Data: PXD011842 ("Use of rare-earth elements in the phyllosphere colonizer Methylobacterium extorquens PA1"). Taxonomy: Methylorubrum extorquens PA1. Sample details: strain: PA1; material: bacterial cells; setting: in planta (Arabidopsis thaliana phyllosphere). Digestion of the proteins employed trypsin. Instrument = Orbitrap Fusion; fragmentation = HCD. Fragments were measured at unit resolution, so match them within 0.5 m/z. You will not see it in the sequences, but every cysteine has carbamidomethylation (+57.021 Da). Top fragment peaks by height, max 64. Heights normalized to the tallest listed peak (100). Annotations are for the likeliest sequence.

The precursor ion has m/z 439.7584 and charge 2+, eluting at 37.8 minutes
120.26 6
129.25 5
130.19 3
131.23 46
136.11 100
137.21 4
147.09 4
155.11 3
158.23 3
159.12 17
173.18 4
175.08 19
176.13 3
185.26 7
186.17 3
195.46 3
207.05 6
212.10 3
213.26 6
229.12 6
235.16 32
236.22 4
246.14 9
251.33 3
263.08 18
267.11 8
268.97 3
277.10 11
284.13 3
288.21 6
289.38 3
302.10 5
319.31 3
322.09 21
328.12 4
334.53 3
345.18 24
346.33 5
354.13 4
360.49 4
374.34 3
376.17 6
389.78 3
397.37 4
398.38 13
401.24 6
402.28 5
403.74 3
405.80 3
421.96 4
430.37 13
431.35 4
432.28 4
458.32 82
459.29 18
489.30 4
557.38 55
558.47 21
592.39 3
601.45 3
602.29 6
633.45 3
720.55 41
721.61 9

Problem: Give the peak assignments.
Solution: 131.23 (a2); 136.11 (Imm-Y); 159.12 (b2); 175.08 (y1); 229.12 (y2-NH3); 246.14 (y2); 322.09 (b3); 345.18 (y3); 458.32 (y4); 459.29 (y4 13C); 557.38 (y5); 558.47 (y5 13C); 633.45 (b6); 720.55 (y6); 721.61 (y6 13C)

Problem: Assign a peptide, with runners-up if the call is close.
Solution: SAYVLVAR, confident

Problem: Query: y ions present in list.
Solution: y1, y2, y3, y4, y5 and y6.

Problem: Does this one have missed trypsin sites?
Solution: None.

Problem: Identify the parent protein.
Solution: MxaJ homolog (mxaJ', P71511), residues 115 to 122; number of other genes with the same peptide: 3.

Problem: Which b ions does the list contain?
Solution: b2, b3 and b6.